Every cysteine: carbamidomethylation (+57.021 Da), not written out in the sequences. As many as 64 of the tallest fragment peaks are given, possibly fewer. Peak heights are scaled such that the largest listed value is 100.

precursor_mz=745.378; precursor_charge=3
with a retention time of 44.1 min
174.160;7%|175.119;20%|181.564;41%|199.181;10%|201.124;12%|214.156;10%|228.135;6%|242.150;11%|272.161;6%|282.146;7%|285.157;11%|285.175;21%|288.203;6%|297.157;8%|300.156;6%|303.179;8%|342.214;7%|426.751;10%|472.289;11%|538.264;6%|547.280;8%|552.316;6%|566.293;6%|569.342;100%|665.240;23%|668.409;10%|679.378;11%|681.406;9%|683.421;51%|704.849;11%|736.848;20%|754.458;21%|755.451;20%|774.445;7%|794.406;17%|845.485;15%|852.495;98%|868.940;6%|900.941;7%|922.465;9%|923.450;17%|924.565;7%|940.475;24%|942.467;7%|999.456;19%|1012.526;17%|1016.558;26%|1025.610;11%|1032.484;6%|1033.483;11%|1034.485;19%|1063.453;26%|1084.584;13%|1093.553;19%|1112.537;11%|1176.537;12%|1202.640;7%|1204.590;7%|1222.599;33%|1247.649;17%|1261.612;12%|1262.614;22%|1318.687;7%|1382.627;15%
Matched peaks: 175.12 y1; 201.12 int(TV); 228.14 y4-NH3++; 272.16 int(EK[+42.0106]-CO); 282.15 int(EK[+42.0106]-H2O); 285.18 y5++; 300.16 int(EK[+42.0106]); 426.75 y8++; 472.29 y4; 547.28 b9++; 552.32 y5-NH3; 566.29 b5; 569.34 y5; 668.41 y6; 679.38 b6; 794.41 b7; 852.50 y8; 923.45 b8; 1012.53 y9; 1093.55 b9; 1204.59 b10-H2O; 1222.60 b10; 1382.63 b11
Sequence: VIDHTLDEK[+42.0106]ECPSVPPTVR
Confidence in the match: near certain, 99%
Modified residues: acetylation on K9
Formula: C96H156N26O33S
Backbone bonds with an ion: 11 of 18
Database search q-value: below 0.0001
Protein match: Succinate dehydrogenase [ubiquinone] flavoprotein subunit, mitochondrial (SDH1, Q00711)

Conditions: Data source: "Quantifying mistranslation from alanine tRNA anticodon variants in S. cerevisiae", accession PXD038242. The sample material stems from Saccharomyces cerevisiae. Conditions of this sample: material: cells; medium: medium lacking leucine and uracil. The enzyme used for digestion was trypsin. Instrument: Orbitrap Eclipse (fragmentation by HCD).